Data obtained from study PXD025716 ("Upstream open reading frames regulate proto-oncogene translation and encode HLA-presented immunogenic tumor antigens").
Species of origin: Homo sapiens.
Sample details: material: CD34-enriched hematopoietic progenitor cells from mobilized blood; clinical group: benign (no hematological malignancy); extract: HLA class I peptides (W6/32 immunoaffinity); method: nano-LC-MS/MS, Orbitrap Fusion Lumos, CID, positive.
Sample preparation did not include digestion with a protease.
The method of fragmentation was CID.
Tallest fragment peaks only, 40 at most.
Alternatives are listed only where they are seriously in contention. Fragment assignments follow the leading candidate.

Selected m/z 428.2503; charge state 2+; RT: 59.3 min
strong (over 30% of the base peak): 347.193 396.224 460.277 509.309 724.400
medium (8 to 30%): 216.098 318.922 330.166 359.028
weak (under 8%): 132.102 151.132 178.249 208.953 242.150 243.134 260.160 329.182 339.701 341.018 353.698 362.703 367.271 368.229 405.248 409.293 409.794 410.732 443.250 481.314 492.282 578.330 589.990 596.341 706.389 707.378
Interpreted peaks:
  132.10 y(1)
  260.16 y(2)
  347.19 y(3)
  460.28 y(4)
  396.22 b(4)
  509.31 b(5)
  596.34 b(6)
  724.40 b(7)
  242.15 y(2)-H2O
  243.13 y(2)-NH3
  329.18 y(3)-H2O
  330.17 y(3)-NH3
  443.25 y(4)-NH3
  492.28 b(5)-NH3
  578.33 b(6)-H2O
  706.39 b(7)-H2O
  707.38 b(7)-NH3
  368.23 a(4)
  481.31 a(5)
  216.10 internal SQ
Best match: PLANISQI
Certainty: 75%
Other possibilities: APNIISQL, 15%
The fragments do not clearly separate these candidates.
Neutral mass: 854.486 Da